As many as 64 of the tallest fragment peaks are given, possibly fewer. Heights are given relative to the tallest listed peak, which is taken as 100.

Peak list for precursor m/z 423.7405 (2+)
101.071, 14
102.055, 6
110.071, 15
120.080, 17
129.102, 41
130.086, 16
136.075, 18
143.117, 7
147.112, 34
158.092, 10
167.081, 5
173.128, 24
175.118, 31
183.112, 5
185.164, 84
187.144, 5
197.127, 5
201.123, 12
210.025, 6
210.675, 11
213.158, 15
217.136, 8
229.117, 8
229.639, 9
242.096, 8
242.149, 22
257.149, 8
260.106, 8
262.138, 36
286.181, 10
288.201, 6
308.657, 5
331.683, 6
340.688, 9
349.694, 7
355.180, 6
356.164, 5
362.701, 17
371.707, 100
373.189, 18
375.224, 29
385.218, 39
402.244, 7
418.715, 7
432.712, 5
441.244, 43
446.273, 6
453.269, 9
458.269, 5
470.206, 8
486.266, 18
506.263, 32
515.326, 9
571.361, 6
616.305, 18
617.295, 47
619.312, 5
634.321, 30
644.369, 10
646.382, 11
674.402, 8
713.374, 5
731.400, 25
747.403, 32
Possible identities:
1. VLQMLDK - firm
Molecular formula: C37H67N9O11S; Precursor mass error: -1.9 ppm; Bond coverage: 6 of 6; Measured neutral mass: 845.466 Da
Labelled peaks: Imm-Q (101.071), y1-H2O (129.102), y1-NH3 (130.086), y1 (147.112), a2 (185.164), b2 (213.158), y2 (262.138), y5-H2O^2+ (308.657), int LQM (373.189), y3 (375.224), y4 (506.263), y5-H2O (616.305), y5-NH3 (617.295), y5 (634.321), y6 (747.403)

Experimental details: The peptides result from digestion with trypsin. Spectra were acquired on Q Exactive HF.